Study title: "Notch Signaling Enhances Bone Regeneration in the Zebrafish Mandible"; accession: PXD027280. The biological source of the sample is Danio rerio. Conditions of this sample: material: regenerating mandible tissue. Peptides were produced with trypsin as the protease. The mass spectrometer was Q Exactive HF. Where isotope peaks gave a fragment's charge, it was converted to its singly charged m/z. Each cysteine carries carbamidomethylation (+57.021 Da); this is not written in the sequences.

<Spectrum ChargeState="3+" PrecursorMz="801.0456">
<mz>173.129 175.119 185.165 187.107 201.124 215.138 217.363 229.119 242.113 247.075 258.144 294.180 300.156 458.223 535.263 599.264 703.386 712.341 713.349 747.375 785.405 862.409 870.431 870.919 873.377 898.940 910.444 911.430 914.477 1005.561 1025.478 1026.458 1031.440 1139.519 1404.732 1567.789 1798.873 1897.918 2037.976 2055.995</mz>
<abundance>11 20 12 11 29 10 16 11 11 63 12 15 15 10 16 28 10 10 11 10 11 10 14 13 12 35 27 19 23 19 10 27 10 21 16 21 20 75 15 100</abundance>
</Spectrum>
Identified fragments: y19 = 2055.995, y17 = 1897.918, b2 = 247.075, y16++ = 898.940, y13 = 1567.789, y8 = 1005.561, y12 = 1404.732, y2 = 294.180, y19-H2O = 2037.976, y15++ = 870.431, internal VGT = 258.144
Peptide: MDVGTTGGDYANDVVARAQWFK
Match probability: 0.90
PTMs: none; Formula: C105H157N29O34S; Theoretical neutral mass: 2400.1168 Da; Matched intensity: 47%; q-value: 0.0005; Organism: Danio rerio; Measured neutral mass: 2400.115 Da